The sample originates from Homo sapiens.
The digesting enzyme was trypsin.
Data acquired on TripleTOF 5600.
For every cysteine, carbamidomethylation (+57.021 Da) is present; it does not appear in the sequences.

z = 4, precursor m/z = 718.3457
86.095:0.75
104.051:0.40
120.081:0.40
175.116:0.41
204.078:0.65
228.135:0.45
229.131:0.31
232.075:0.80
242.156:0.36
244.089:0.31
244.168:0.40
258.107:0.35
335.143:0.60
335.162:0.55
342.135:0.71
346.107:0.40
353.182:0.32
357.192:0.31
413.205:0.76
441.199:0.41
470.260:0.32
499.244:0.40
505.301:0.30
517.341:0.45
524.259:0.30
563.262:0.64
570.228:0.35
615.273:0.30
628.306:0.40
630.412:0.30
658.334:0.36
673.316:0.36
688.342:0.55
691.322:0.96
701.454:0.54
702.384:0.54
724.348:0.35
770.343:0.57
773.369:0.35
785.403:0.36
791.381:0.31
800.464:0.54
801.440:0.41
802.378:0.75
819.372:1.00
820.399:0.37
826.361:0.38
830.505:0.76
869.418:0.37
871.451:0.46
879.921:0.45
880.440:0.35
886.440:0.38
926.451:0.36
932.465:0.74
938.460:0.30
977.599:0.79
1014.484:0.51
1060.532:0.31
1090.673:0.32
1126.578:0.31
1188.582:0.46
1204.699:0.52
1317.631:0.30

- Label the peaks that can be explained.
  * 175.116 = y1 +R
* 335.143 = y2 +C
* 563.262 = y4 +LD
* 691.322 = y5 +Q
* 819.372 = y6 +Q
* 932.465 = y7 +L
* 1060.532 = y8 +Q
* 1188.582 = y9 +Q
* 1317.631 = y10 +E
* 658.334 = b6
* 886.440 = b8 +EV
* 1014.484 = b9 +Q
* 673.316 = y5-H2O
* 770.343 = b7-NH3
* 869.418 = b8-NH3
* 441.199 = internal VPED
* 470.260 = internal ENLL
* 86.095 = Imm-L/I
* 104.051 = Imm-M

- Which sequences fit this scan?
  GMENLLEVQVPEDVEQQLQQLDCR
Probability: 99%
Lower-ranked matches: none

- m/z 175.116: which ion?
  The signal at m/z 175.116 is annotated y1: the last residue (R), charge 1+.